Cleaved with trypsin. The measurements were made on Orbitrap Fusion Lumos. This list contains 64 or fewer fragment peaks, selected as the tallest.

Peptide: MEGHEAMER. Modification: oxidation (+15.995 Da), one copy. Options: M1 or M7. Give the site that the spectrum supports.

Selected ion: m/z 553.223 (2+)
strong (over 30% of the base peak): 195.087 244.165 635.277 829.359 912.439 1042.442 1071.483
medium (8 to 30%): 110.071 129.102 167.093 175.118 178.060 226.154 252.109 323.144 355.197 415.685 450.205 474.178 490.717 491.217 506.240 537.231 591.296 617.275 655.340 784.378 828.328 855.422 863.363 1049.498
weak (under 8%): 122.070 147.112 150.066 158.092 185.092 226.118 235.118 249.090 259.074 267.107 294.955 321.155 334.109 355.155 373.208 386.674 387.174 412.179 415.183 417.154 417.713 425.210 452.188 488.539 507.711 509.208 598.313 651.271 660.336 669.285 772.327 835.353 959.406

There is a fit between y4 at 506.240, y5 at 635.277 and y7 at 829.359 and M1, and none between y4 at 506.240, y5 at 635.277 and y7 at 829.359 and M7. The modification resides on M1; written in full, M[Oxidation]EGHEAMER.

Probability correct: 0.99
Peak labels: y5 = 635.28 | y7 = 829.36 | immonium H = 110.07 | y1 = 175.12 | y4 = 506.24 | y5-H2O = 617.28 | y6 = 772.33 | y1-NH3 = 158.09 | y7++ = 415.18 | y6++ = 386.67 | a2 = 249.09 | b3 = 334.11 | b2-H2O = 259.07
Further peaks fit a co-eluting peptide: GHGAEGPQEPK (2+), giving y1 = 147.11 | b2 = 195.09 | y2 = 244.17 | b3 = 252.11 | b4 = 323.14 | y3 = 373.21 | b5 = 452.19 | b6 = 509.21 | y5 = 598.31 | y6 = 655.34 | y7 = 784.38 | y8 = 855.42 | b9 = 863.36 | y9 = 912.44 | y10 = 1049.50